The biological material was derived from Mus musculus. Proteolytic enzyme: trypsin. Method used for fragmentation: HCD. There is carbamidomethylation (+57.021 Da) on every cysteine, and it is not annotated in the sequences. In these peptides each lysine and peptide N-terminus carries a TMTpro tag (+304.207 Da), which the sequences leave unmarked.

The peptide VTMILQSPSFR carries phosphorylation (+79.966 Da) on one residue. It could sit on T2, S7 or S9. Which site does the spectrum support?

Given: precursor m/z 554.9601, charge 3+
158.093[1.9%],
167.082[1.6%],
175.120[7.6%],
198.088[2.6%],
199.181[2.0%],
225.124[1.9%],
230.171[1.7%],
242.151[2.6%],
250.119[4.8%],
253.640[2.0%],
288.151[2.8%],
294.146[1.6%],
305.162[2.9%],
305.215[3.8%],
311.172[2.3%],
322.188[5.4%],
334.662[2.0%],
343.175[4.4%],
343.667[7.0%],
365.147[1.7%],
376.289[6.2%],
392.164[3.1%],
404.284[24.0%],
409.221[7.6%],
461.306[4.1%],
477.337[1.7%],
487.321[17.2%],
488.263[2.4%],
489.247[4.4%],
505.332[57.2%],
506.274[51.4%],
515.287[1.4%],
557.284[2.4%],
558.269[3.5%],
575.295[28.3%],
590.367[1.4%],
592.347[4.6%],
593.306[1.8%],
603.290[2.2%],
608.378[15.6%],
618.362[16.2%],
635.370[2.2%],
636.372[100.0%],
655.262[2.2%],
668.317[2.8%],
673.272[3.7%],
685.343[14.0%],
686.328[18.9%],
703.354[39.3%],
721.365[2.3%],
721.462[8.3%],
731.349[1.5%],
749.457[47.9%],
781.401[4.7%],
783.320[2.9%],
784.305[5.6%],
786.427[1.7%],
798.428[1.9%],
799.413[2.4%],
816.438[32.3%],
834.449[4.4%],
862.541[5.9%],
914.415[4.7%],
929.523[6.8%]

Compatible with y4^2 at 253.640, y3 at 409.221 and y4 at 506.274: S7. Not compatible: S9. On the basis of b2 at 505.332, b3 at 636.372 and b4 at 749.457, the site that fits is S7, not T2. The peptide is VTMILQS(ph)PSFR, with the modification on S7.

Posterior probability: 0.99
Fragment annotation: 158.09 = y1-NH3 | 175.12 = y1 | 242.15 = LQ internal | 253.64 = y4^2 | 288.15 = y5-H3PO4^2 | 305.16 = y2-NH3 | 305.22 = intact tag | 322.19 = y2 | 376.29 = a1 | 392.16 = y6-H2O^2 | 404.28 = b1 | 409.22 = y3 | 477.34 = a2 | 487.32 = b2-H2O | 488.26 = y4-H2O | 489.25 = y4-NH3 | 505.33 = b2 | 506.27 = y4 | 575.30 = y5-H3PO4 | 608.38 = a3 | 618.36 = b3-H2O | 636.37 = b3 | 655.26 = y5-H2O | 673.27 = y5 | 703.35 = y6-H3PO4 | 721.46 = a4 | 749.46 = b4 | 783.32 = y6-H2O | 784.31 = y6-NH3 | 816.44 = y7-H3PO4 | 862.54 = b5 | 914.42 = y7 | 929.52 = y8-H3PO4